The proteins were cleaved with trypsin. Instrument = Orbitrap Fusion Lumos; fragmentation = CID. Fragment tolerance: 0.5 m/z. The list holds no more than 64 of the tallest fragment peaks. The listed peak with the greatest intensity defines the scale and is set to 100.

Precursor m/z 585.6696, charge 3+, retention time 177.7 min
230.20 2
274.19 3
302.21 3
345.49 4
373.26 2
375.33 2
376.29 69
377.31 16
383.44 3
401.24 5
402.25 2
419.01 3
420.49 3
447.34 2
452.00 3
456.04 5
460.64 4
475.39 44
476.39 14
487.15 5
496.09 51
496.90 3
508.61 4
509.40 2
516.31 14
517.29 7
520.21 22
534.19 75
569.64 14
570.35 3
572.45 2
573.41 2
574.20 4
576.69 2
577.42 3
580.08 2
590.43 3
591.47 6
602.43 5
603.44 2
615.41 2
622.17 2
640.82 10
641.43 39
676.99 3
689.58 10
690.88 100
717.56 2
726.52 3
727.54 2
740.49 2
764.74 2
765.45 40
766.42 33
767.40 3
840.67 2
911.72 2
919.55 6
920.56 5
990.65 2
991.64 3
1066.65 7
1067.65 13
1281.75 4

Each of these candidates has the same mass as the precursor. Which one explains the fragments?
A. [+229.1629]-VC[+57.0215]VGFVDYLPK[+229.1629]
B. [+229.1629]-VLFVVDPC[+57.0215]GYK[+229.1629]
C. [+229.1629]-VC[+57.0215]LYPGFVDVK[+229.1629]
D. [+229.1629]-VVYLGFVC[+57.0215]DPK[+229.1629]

C.

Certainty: secure, 99%
Fragment ions:
m/z 534.19: b7 2+
m/z 376.29: y1
m/z 496.09: y7 2+
m/z 475.39: y2
m/z 765.45: b4
m/z 377.31: y1 M+1
m/z 476.39: y2 M+1
m/z 689.58: y4
m/z 640.82: b9 2+
m/z 1066.65: b7
m/z 919.55: b6
m/z 602.43: b3
m/z 419.01: y5 2+
m/z 577.42: y8 2+
m/z 590.43: y3
m/z 572.45: y3-H2O
m/z 603.44: b3 M+1
m/z 990.65: y7